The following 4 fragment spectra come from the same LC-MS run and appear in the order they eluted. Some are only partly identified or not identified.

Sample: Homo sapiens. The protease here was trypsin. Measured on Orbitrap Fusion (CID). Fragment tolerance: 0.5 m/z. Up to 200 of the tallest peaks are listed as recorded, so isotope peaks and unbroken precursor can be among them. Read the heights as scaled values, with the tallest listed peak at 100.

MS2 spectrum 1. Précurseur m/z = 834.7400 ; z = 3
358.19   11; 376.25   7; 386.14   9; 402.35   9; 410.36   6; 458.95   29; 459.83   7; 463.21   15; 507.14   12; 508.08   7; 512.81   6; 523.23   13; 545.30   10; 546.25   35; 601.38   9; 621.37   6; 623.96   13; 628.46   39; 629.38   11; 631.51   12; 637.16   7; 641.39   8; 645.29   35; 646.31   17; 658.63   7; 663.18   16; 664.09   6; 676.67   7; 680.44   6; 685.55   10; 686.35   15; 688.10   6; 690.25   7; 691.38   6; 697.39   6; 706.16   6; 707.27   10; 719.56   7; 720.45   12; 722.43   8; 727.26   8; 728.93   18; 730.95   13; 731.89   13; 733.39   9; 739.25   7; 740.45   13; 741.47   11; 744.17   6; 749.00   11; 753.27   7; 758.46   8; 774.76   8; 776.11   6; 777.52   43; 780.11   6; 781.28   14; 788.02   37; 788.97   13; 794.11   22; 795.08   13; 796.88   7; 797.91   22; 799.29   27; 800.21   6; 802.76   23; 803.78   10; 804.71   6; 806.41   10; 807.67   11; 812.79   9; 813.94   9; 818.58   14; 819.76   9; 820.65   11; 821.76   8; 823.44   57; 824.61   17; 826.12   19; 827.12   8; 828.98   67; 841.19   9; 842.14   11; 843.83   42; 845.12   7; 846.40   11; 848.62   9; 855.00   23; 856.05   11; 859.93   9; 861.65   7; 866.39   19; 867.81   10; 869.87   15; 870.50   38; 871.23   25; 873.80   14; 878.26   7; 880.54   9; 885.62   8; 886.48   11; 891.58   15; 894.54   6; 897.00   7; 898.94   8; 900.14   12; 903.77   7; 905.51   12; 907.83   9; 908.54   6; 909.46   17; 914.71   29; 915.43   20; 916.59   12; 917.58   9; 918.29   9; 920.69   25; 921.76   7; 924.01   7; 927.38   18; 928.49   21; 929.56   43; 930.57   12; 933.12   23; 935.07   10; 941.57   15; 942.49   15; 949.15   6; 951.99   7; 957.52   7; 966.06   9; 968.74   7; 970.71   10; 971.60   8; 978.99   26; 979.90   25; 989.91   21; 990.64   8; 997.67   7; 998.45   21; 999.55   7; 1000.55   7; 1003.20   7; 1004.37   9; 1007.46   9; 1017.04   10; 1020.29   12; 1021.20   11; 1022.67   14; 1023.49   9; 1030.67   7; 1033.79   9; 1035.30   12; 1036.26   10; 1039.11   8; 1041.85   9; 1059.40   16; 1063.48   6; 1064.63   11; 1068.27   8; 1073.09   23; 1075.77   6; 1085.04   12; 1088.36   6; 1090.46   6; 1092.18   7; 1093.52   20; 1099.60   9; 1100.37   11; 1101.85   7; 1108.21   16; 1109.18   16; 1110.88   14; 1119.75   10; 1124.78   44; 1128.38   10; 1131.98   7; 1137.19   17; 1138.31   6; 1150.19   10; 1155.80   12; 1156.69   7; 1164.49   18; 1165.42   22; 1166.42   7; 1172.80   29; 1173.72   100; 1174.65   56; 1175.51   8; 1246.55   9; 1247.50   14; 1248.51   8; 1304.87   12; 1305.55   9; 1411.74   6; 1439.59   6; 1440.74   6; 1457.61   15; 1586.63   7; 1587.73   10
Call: [TMT6plex]-GVSGDRDENSFSLN[Deamidated]SSISSSAR 75% / [TMT6plex]-GVSGDRDEN[Deamidated]SFSLNSSISSSAR 20%
The doubt is over which residue is modified.
From protein: Microtubule-associated protein 2 (MAP2, P11137)
Assignments, taking the likeliest candidate: 386.14 b2, 458.95 b7(2+), 507.14 y5, 623.96 b10(2+), 645.29 b5, 646.31 b5 M+1, 697.39 b11(2+), 707.27 y7, 794.11 y15(2+), 828.98 parent-18(3+), 855.00 b14(2+), 909.46 y9, 929.56 y17(2+), 998.45 b17(2+), 1022.67 y10, 1023.49 y10 M+1, 1164.49 b21(2+), 1246.55 b10, 1457.61 y14, 1586.63 y15

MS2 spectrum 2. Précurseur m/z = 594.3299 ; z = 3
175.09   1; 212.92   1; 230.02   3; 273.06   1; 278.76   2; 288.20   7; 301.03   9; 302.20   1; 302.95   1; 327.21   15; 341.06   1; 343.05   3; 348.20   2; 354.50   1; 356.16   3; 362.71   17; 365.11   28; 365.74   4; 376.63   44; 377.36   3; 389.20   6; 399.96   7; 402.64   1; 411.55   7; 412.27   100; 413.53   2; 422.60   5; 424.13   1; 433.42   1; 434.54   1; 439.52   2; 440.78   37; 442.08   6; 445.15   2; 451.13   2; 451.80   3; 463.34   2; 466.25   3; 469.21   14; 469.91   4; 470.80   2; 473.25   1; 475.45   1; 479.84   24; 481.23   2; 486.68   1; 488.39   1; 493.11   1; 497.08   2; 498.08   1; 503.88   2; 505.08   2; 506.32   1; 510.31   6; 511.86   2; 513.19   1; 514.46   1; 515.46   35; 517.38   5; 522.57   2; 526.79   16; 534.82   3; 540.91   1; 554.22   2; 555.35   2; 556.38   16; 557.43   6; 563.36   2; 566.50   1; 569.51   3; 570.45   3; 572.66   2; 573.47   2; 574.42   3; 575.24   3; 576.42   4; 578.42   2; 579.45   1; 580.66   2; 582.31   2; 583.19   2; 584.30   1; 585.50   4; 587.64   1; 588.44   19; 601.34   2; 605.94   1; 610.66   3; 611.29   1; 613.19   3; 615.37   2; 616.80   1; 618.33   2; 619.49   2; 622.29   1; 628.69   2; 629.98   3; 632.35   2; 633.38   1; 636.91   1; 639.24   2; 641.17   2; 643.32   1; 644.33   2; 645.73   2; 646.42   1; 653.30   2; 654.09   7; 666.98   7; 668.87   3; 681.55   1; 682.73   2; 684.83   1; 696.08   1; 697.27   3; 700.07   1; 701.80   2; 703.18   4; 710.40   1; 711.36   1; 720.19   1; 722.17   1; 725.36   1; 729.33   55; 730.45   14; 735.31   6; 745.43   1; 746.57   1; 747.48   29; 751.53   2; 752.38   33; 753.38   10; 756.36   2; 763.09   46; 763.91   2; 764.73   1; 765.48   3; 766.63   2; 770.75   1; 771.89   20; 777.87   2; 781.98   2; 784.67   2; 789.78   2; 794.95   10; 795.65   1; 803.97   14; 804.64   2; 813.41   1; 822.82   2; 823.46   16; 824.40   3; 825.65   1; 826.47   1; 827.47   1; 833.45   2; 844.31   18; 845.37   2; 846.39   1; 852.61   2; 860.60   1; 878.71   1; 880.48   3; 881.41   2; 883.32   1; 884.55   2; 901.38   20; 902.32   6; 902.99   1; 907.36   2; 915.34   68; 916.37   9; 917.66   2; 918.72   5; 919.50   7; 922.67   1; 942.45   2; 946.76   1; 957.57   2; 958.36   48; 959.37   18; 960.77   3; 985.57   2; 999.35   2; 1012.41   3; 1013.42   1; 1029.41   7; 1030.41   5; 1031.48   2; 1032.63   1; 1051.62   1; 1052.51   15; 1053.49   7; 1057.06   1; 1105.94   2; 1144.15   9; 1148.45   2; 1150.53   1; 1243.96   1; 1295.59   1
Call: [TMT6plex]-LVGGPVAGGDPN[Deamidated]QTIR 80% / [TMT6plex]-LVGGPVAGGDPNQ[Deamidated]TIR 15%
The doubt is over which residue is modified.
From protein: Laminin subunit alpha-5 (LAMA5, O15230)
Assignments, taking the likeliest candidate: 288.20 y2, 327.21 b5(2+), 365.11 y6(2+), 376.63 b6(2+), 389.20 y3, 412.27 b7(2+), 440.78 b8(2+), 451.13 y8(2+), 469.21 b9(2+), 479.84 y9(2+), 481.23 b3-18, 515.46 y10(2+), 517.38 y4, 526.79 b10(2+), 556.38 b4, 557.43 b4 M+1, 575.24 b11(2+), 588.44 parent-18(3+), 653.30 b5, 729.33 y6, 730.45 y6 M+1, 747.48 b14(2+), 752.38 b6, 753.38 b6 M+1, 794.95 b15-18(2+), 803.97 b15(2+), 823.46 b7, 824.40 b7 M+1, 844.31 y7, 845.37 y7 M+1, 880.48 b8, 881.41 b8 M+1, 901.38 y8, 902.32 y8 M+1, 919.50 b9-18, 958.36 y9, 959.37 y9 M+1, 1029.41 y10, 1030.41 y10 M+1, 1052.51 b10, 1053.49 b10 M+1

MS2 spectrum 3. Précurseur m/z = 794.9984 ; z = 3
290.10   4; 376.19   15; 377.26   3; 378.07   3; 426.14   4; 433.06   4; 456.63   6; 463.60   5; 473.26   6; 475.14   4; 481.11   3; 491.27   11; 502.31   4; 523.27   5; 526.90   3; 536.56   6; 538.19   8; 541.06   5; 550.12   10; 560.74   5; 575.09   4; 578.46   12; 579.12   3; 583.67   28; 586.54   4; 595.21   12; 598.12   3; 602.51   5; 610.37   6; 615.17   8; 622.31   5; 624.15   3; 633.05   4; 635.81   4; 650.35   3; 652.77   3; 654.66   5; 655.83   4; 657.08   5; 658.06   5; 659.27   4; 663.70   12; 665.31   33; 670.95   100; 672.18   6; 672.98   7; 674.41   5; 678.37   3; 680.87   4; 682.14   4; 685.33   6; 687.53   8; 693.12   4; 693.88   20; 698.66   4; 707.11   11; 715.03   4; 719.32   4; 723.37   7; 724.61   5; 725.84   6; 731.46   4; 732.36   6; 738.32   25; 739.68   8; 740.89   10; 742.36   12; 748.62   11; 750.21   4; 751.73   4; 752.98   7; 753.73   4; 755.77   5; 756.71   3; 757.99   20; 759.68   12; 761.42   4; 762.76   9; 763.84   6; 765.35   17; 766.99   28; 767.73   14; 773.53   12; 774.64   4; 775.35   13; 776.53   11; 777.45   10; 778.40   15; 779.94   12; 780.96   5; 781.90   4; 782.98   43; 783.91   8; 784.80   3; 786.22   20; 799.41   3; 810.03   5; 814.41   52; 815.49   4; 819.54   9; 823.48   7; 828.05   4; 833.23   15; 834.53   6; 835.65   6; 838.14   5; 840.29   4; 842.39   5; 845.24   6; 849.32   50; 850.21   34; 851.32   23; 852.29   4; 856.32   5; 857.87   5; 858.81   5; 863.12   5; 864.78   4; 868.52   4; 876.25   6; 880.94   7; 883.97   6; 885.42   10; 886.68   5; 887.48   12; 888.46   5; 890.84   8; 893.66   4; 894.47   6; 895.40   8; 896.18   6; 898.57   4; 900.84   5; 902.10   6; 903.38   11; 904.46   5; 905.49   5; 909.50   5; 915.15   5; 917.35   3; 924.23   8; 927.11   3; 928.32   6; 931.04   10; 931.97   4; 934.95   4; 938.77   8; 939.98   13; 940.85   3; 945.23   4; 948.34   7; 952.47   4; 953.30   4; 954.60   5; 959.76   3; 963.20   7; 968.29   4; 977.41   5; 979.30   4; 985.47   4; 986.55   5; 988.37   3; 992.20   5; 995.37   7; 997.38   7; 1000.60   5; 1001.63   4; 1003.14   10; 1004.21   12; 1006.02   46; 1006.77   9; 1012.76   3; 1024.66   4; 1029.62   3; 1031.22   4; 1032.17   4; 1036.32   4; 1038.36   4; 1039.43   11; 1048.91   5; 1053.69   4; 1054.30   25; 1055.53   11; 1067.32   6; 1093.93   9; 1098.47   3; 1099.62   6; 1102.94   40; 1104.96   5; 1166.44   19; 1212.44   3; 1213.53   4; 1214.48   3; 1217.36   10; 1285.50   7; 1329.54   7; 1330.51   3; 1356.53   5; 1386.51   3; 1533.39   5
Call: [TMT6plex]-C[Carbamidomethyl]DLC[Carbamidomethyl]APGYYGFGPTGC[Carbamidomethyl]QAC[Carbamidomethyl] 90%
Mods: a TMT 6/10/11-plex tag on the N-terminus, carbamidomethylation on C1, carbamidomethylation on C4, carbamidomethylation on C16 and carbamidomethylation on C19
Matched intensity: 20%
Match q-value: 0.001
From protein: Laminin subunit beta-2 (LAMB2, P55268)
Order not shown by the fragments: C1-C4, P6-Y8, G12-T14, C16-A18
Assignments: 538.19 y4, 595.21 y5, 665.31 b9(2+), 693.88 b10(2+), 778.40 b4, 833.23 y8-17, 849.32 b5, 850.21 y8, 851.32 y8 M+1, 895.40 b14(2+), 997.38 y9, 1054.30 y10, 1093.93 b18-18(2+), 1102.94 b18(2+), 1166.44 b8, 1217.36 y11, 1329.54 b9, 1330.51 b9 M+1, 1386.51 b10

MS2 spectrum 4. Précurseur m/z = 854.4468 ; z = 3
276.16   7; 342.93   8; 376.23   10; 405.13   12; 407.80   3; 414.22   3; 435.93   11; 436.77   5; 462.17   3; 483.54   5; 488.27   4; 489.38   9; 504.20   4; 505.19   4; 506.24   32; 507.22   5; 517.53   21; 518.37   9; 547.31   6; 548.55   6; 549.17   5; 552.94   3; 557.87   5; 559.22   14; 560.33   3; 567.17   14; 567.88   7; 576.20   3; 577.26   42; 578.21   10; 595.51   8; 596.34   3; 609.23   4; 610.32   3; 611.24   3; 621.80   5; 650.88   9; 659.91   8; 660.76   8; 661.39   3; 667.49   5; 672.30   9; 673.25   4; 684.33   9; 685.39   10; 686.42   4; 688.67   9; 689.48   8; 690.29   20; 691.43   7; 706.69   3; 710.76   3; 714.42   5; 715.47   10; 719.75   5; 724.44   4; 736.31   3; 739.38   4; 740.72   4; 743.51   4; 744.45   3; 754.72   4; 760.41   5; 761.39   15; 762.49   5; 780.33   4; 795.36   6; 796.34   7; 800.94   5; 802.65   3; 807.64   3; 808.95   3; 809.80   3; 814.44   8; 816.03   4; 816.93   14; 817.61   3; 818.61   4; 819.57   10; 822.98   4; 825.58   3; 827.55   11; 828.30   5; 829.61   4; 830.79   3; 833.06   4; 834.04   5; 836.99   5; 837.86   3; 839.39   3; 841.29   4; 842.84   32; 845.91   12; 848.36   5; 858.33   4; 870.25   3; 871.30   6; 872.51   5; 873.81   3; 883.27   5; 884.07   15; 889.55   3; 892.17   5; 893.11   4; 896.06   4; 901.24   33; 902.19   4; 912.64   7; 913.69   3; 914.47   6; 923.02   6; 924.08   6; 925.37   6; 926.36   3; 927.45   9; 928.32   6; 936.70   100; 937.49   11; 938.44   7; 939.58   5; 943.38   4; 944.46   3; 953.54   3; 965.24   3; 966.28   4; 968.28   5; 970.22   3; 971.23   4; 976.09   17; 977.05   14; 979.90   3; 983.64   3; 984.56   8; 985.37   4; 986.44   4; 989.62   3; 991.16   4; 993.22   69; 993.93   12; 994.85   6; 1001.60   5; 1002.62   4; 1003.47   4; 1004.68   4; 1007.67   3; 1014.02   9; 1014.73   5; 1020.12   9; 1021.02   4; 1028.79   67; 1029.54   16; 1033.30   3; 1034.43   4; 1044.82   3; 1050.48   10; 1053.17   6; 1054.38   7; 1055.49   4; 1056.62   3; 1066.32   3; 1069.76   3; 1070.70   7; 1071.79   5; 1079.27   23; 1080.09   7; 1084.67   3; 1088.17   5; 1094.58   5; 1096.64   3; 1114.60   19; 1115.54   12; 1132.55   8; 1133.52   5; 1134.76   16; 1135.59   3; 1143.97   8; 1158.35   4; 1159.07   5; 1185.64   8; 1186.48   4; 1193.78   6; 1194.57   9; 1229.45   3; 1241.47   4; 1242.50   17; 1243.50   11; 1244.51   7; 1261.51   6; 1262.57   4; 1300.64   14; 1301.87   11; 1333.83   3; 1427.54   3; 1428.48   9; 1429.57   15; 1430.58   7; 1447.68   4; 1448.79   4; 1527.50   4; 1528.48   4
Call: [TMT6plex]-VQEQLSSLWEENQALATQ[Deamidated]TR 85% / other 15%
Mods: a TMT 6/10/11-plex tag on the N-terminus and deamidation on Q18
Matched intensity: 42%
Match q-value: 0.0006
From protein: Laminin subunit alpha-5 (LAMA5, O15230)
Order not shown by the fragments: V1-Q4, E11-Q13
Assignments: 276.16 y2, 405.13 y3, 506.24 y4, 507.22 y4 M+1, 559.22 y5-18, 560.33 y5-18 M+1, 567.17 y10(2+), 577.26 y5, 578.21 y5 M+1, 650.88 b9(2+), 672.30 y6-18, 673.25 y6-18 M+1, 690.29 y6, 691.43 y6 M+1, 714.42 b4, 715.47 b10(2+) or y12-18(2+), 761.39 y7, 762.49 y7 M+1, 827.55 b5, 901.24 b13(2+), 914.47 b6, 927.45 b14-18(2+), 936.70 b14(2+), 993.22 b15(2+), 1001.60 b7, 1002.62 b7 M+1, 1028.79 b16(2+), 1079.27 b17(2+), 1114.60 b8, 1115.54 b8 M+1, 1132.55 y10, 1133.52 y10 M+1, 1134.76 b18-18(2+), 1143.97 b18(2+), 1194.57 b19(2+), 1261.51 y11, 1262.57 y11 M+1, 1300.64 b9, 1447.68 y12, 1448.79 y12 M+1